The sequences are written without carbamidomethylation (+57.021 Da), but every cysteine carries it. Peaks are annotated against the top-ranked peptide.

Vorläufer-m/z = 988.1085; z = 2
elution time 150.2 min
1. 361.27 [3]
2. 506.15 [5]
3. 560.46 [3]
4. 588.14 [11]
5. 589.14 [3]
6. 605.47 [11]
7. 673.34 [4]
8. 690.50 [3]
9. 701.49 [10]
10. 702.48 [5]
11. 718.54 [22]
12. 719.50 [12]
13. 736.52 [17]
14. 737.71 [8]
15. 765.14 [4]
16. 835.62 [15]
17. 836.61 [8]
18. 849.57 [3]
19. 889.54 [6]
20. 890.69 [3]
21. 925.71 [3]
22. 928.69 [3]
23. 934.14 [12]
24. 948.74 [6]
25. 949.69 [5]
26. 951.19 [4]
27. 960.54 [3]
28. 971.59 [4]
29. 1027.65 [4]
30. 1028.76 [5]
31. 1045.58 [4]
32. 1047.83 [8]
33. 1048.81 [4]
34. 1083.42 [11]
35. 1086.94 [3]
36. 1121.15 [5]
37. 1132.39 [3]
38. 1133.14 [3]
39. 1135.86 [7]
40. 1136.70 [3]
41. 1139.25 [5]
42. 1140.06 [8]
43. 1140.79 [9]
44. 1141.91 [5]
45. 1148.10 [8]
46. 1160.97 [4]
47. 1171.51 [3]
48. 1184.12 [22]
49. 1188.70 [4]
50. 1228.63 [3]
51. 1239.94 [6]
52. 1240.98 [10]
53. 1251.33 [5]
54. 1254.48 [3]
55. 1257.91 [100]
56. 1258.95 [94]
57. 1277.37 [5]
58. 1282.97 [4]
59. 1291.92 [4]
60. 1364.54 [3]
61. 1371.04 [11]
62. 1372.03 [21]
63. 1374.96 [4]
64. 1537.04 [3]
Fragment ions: y6 = 736.52; y7 = 835.62; y8 = 948.74; y9 = 1047.83; y10 = 1160.97; y11 = 1257.91; y12 = 1371.04; b5 = 605.47; b6 = 718.54; b8 = 928.69; b9 = 1027.65; b10 = 1140.79; y11-NH3 = 1240.98; b6-NH3 = 701.49; a6 = 690.50; b6-NH3 13C = 702.48; y6 13C = 737.71; y7 13C = 836.61; y9 13C = 1048.81; b10 13C = 1141.91; y11 13C = 1258.95
Leading candidate: FMINVLPIVLVPLIVER(+10.01)
Assignment confidence: 0.99
Other possibilities: nothing close
Mods: a heavy SILAC label on R17
Share of listed intensity explained: 59%
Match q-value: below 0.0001
From protein: Uncharacterized protein (NWMN_0651, A0A0H3K7G8)
Taxon: Staphylococcus aureus
Order not shown by the fragments: F1-V5, P12-R17

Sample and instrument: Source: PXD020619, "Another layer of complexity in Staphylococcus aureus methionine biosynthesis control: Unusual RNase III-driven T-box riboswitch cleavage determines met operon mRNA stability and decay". Organism of origin: Staphylococcus aureus subsp. aureus str. Newman. Digest: trypsin. Fragmentation was carried out by CID. MS2 resolution: low (0.5 m/z tolerance).